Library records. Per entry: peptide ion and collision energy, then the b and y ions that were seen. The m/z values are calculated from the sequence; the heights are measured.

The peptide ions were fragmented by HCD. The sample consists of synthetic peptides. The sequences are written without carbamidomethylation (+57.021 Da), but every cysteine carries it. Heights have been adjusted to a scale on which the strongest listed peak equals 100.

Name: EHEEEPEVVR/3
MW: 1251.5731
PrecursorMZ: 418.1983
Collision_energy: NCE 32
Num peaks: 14
175.119 49 y1
187.132 2 y3^2+
267.109 56 b2
274.187 46 y2
300.179 42 y5^2+
373.256 100 y3
376.148 1 b6^2+
396.151 40 b3
502.298 72 y4
525.194 34 b4
599.351 44 y5
654.237 35 b5
751.289 1 b6
880.332 2 b7

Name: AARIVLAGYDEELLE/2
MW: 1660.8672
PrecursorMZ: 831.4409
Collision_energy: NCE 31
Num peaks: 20
148.060 26 y1
261.145 58 y2
299.183 6 b3
374.229 4 y3
412.267 5 b4
458.274 3 b9^2+
511.335 29 b5
515.788 27 b10^2+
580.309 27 b11^2+
624.419 39 b6
644.830 30 b12^2+
695.456 49 b7
701.372 4 b13^2+
752.478 20 b8
757.914 4 b14^2+
915.541 41 b9
1030.568 33 b10
1159.611 25 b11
1288.653 100 b12
1401.737 59 b13

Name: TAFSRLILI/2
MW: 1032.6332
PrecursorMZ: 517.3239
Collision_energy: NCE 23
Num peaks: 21
132.102 27 y1
173.092 43 b2
245.186 60 y2
282.150 1 b5^2+
320.160 5 b3
338.692 6 b6^2+
358.270 2 y3
395.235 23 b7^2+
407.193 1 b4
431.281 12 y7^2+
451.777 26 b8^2+
466.800 1 y8^2+
471.354 1 y4
563.294 4 b5
627.455 3 y5
676.378 19 b6
714.487 20 y6
789.462 100 b7
861.556 79 y7
902.546 52 b8
932.593 4 y8

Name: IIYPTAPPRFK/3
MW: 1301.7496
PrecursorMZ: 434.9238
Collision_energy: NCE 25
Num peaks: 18
147.113 1 y1
227.175 29 b2
294.181 1 y2
322.698 14 y5^2+
358.216 3 y6^2+
390.239 3 b3
408.740 6 y7^2+
457.266 100 y8^2+
487.292 1 b4
538.798 91 y9^2+
547.335 9 y4
588.339 1 b5
595.340 7 y10^2+
644.388 54 y5
659.376 1 b6
715.425 21 y6
816.473 23 y7
913.525 9 y8

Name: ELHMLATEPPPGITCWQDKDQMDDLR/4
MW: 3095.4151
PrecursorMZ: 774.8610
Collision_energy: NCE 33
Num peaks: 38
175.119 15 y1
243.134 2 b2
288.203 100 y2
380.193 40 b3
398.705 2 b7^2+
403.230 16 y3
463.226 5 b8^2+
510.743 5 y8^2+
511.233 34 b4
511.752 5 b9^2+
518.257 6 y4
568.256 3 y9^2+
624.317 30 b5
649.297 7 y5
659.965 17 y16^3+
692.316 56 y17^3+
695.354 31 b6
724.666 42 y18^3+
725.325 37 y11^2+
777.356 16 y6
796.402 13 b7
805.340 6 y12^2+
855.864 15 y13^2+
892.383 15 y7
912.406 3 y14^2+
925.445 35 b8
940.917 12 y15^2+
989.443 73 y16^2+
1020.478 12 y8
1022.498 5 b9
1037.970 39 y17^2+
1038.979 40 b18^2+
1086.496 12 y18^2+
1135.505 8 y9
1201.541 3 y20^2+
1263.563 5 y10
1449.643 4 y11
1609.673 2 y12

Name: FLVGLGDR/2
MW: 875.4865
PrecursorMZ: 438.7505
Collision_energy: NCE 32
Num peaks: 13
175.119 20 y1
230.629 1 y4^2+
259.140 1 y5^2+
261.160 33 b2
290.146 1 y2
308.674 1 y6^2+
347.167 9 y3
360.228 1 b3
417.250 1 b4
460.251 8 y4
517.273 67 y5
616.341 100 y6
729.425 9 y7

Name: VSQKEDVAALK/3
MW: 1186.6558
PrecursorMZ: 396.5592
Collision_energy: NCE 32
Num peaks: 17
147.113 100 y1
187.108 27 b2
260.197 67 y2
315.166 1 b3
331.234 42 y3
402.271 70 y4
437.256 34 y8^2+
443.261 2 b4
501.340 33 y5
544.801 49 y10^2+
572.304 5 b5
616.366 46 y6
687.331 35 b6
745.409 98 y7
786.399 4 b7
857.436 4 b8
873.504 89 y8

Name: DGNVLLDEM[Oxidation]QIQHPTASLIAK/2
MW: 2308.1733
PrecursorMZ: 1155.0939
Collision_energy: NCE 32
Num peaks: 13
147.113 16 y1
218.150 44 y2
287.099 100 b3
331.234 27 y3
386.167 90 b4
499.251 65 b5
531.350 16 y5
612.335 18 b6
800.488 90 y8
937.547 40 y9
1065.605 28 y10
1178.689 21 y11
1697.853 19 y15

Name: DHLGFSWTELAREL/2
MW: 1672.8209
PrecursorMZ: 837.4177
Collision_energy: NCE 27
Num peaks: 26
132.102 1 y1
253.093 100 b2
366.177 61 b3
417.246 7 y3
423.199 17 b4
488.283 9 y4
570.267 20 b5
601.367 8 y5
629.299 1 b11^2+
657.299 9 b6
707.349 9 b12^2+
711.375 3 y12^2+
730.409 7 y6
771.870 13 b13^2+
779.904 21 y13^2+
831.457 16 y7
843.378 4 b7
944.426 2 b8
1017.536 13 y8
1073.469 3 b9
1104.568 26 y9
1186.553 3 b10
1251.637 9 y10
1257.590 2 b11
1308.658 35 y11
1421.742 10 y12

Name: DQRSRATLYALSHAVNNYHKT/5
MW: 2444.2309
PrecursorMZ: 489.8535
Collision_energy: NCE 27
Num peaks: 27
120.066 57 y1
193.113 3 y3^2+
248.160 13 y2
361.849 11 y9^3+
385.219 22 y3
390.860 9 y10^3+
408.210 23 b7^2+
428.555 7 y11^3+
464.752 85 b8^2+
473.741 21 y8^2+
500.595 17 b13^3+
524.274 36 b14^3+
542.270 35 y9^2+
546.283 67 b9^2+
548.283 7 y4
557.297 18 b15^3+
581.802 100 b10^2+
585.786 36 y10^2+
595.311 31 b16^3+
633.326 44 b17^3+
638.344 36 b11^2+
642.328 20 y11^2+
643.327 8 b5
662.326 7 y5
677.847 23 y12^2+
681.860 38 b12^2+
946.474 9 y8